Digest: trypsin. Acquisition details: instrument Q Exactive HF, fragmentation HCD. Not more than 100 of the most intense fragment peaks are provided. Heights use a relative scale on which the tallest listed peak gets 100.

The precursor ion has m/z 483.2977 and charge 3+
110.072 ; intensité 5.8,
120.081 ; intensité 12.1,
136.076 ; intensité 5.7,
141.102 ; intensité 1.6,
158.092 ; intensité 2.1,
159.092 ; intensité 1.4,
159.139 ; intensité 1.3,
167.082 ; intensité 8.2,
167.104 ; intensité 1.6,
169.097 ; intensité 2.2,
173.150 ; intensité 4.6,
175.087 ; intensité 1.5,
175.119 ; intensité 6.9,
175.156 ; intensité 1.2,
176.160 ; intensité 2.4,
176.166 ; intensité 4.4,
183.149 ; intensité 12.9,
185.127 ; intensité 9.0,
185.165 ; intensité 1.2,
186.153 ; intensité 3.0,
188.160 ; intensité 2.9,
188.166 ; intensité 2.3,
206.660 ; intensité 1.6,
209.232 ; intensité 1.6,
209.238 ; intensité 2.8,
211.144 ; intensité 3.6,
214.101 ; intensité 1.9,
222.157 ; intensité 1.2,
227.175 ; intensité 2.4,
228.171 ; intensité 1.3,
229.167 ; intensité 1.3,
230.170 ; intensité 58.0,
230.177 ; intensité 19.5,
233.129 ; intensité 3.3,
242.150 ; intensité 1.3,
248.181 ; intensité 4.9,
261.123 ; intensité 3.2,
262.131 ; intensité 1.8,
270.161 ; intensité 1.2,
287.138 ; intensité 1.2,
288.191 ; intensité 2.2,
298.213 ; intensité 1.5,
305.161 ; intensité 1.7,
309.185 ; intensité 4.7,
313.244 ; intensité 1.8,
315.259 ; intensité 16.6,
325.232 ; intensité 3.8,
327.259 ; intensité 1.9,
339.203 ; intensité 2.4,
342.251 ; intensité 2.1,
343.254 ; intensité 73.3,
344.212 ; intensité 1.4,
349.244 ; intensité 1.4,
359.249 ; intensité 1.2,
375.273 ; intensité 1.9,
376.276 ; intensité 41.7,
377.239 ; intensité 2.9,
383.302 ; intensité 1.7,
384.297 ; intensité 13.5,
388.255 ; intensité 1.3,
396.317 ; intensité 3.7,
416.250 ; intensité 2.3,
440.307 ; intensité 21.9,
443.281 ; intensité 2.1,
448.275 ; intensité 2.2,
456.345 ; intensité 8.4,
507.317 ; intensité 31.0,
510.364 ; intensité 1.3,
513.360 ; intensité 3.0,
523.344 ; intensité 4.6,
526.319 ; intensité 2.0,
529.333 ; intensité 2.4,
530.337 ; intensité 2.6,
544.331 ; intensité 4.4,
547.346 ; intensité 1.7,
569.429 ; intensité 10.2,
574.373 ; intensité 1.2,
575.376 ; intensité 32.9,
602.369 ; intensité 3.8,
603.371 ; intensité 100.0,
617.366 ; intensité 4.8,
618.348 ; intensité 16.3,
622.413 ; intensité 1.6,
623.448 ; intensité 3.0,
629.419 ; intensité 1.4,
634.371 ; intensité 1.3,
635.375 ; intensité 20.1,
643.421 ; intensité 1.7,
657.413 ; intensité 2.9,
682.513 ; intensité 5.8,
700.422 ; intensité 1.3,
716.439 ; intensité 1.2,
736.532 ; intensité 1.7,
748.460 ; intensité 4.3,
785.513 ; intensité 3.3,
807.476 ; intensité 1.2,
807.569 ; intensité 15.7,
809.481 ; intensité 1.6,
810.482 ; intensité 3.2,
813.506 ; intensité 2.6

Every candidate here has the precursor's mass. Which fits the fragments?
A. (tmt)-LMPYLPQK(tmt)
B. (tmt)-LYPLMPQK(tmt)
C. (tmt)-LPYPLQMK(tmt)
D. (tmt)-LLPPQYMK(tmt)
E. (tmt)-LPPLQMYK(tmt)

Pick C, (tmt)-LPYPLQMK(tmt).

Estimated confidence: near certain, 99%
Ions assigned:
136.076 → imm(Y)
183.149 → int PL-CO
211.144 → int PL
230.170 → cleaved tag
233.129 → int PY-CO
242.150 → int LQ
261.123 → int PY
315.259 → a1
339.203 → int PLQ
343.254 → b1
359.249 → y1-NH3
376.276 → y1
440.307 → b2
507.317 → y2
575.376 → a3
603.371 → b3
617.366 → y3-H2O
618.348 → y3-NH3
635.375 → y3
700.422 → b4
748.460 → y4
785.513 → a5
813.506 → b5